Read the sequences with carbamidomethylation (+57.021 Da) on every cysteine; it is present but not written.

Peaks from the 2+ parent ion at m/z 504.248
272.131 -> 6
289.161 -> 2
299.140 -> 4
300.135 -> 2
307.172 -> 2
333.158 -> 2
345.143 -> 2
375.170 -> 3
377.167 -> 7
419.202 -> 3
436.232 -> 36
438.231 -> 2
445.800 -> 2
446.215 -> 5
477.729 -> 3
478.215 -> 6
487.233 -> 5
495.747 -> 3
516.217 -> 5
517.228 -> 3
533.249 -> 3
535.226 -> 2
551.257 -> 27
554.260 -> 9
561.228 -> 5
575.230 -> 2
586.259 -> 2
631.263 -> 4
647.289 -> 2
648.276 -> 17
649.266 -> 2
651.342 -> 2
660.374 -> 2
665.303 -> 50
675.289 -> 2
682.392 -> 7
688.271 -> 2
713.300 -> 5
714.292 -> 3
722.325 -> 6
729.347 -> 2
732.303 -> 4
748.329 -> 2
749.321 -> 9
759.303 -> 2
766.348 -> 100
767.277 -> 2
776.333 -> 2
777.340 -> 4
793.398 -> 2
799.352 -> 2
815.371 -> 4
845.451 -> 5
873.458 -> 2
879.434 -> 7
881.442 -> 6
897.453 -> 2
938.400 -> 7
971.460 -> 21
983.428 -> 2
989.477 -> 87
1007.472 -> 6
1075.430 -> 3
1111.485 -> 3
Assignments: 272.131 -> y2-NH3, 289.161 -> y2, 333.158 -> y5++, 375.170 -> y6-NH3++, 419.202 -> y3-NH3, 436.232 -> y3, 533.249 -> y4-H2O, 551.257 -> y4, 554.260 -> b5-H2O, 647.289 -> y5-H2O, 648.276 -> y5-NH3, 665.303 -> y5, 748.329 -> y6-H2O, 749.321 -> y6-NH3, 766.348 -> y6, 815.371 -> b7-H2O, 879.434 -> y7
Rank 1: QLTNDFNR (99%)
Molecular formula: C42H66N14O15
Calculated mass: 1006.4832 Da
Explained intensity: 52%
Bonds covered: 6 of 7
Protein: Membrane fusion protein, multidrug efflux system (SAMN05444388_102477, A0A1M5JDU9)
Position in protein: 138-145

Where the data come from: This sample is of Flavobacterium johnsoniae origin. For digestion, trypsin was used. The instrument used was timsTOF Pro.